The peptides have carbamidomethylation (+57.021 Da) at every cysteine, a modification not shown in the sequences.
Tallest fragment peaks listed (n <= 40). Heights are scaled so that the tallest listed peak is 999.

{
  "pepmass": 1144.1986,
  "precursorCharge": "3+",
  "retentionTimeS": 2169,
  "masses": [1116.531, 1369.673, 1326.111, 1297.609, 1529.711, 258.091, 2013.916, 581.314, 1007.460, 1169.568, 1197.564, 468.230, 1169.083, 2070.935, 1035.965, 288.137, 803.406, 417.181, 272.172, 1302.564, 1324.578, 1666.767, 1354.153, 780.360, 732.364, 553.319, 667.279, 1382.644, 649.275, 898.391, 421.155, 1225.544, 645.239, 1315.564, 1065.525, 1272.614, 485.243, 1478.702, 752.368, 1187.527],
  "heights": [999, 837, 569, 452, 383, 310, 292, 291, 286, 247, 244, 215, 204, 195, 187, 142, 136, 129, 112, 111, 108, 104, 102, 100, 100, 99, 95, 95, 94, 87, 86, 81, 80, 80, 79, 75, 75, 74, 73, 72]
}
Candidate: unidentified

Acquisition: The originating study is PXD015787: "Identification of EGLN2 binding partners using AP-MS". In terms of species, the sample is from Homo sapiens. Conditions of this sample: material: cell lysate GST pull-down; extract: GST affinity purification, tryptic peptides. The sample was digested using trypsin. The instrument was Q Exactive, and the fragmentation method was HCD.